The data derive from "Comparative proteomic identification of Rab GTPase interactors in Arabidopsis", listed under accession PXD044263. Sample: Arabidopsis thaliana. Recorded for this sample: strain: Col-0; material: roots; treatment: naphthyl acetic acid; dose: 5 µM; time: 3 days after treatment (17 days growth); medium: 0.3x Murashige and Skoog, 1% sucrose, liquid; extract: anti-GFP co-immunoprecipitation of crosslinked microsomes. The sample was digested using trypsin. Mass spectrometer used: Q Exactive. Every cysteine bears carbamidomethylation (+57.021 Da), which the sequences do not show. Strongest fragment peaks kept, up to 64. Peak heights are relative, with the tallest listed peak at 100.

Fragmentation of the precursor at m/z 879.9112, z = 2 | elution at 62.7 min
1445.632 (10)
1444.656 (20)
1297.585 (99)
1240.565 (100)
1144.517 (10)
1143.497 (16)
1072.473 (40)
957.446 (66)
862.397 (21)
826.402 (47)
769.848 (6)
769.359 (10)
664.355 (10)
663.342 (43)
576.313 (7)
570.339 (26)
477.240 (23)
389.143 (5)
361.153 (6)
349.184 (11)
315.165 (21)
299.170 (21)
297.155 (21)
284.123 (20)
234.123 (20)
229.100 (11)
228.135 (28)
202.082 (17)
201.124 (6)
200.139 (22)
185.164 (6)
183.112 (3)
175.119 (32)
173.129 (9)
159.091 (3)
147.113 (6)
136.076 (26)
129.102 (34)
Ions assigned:
1240.565	y11
1297.585	y12
957.446	y8
826.402	y7
663.342	y6
1072.473	y9
175.119	y1
228.135	internal-VQ
136.076	Imm-Y
477.240	y4
200.139	internal-VQ-CO
297.155	b3-H2O
315.165	b3
284.123	internal-PAD
1444.656	y13
202.082	internal-SN
1143.497	y10
349.184	y3
173.129	a2
576.313	y5
201.124	b2
183.112	b2-H2O
Best hit: LSNFGPADMYSVQSSR
Probability correct: 99%
Other contenders: -
Modified residues: none; Mass error: +2.0 ppm; Intensity explained: 77%; Bond coverage: 13 of 15; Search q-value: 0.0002; Observed mass: 1757.808 Da